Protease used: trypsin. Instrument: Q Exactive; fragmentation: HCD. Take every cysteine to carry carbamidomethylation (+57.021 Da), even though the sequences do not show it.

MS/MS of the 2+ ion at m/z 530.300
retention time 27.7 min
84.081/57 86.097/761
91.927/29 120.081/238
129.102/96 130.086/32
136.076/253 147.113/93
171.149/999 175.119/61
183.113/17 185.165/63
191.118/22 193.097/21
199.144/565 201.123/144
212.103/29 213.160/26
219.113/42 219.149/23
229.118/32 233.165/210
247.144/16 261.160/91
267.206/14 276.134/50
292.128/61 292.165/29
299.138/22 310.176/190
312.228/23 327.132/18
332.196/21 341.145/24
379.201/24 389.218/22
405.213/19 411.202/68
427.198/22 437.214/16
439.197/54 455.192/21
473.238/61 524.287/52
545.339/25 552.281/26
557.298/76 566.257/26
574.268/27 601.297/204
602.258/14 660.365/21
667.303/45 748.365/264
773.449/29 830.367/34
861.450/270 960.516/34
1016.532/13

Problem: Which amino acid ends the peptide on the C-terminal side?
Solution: K, lysine.

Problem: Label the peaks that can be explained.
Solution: 147.113 -> y1 +K, 310.176 -> y2 +Y, 473.238 -> y3 +Y, 601.297 -> y5 +AG, 748.365 -> y6 +F, 861.450 -> y7 +I, 960.516 -> y8 +V, 199.144 -> b2 +VV, 312.228 -> b3 +I, 129.102 -> y1-H2O, 130.086 -> y1-NH3, 292.165 -> y2-H2O, 171.149 -> a2, 185.165 -> VI-CO internal, 191.118 -> FA-CO internal, 213.160 -> VI internal, 219.113 -> FA internal, 233.165 -> IF-CO internal, 261.160 -> IF internal, 276.134 -> FAG internal, 292.128 -> AGY internal, 299.138 -> YY-CO internal, 327.132 -> YY internal, 332.196 -> IFA internal, 389.218 -> IFAG internal, 439.197 -> FAGY internal, 455.192 -> AGYY internal, 84.081 -> immonium K-NH3, 86.097 -> immonium L/I, 120.081 -> immonium F, 136.076 -> immonium Y

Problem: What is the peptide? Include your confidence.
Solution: VVIFAGYYK (0.99)

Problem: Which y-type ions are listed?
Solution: y1, y2, y3, y5, y6, y7 and y8.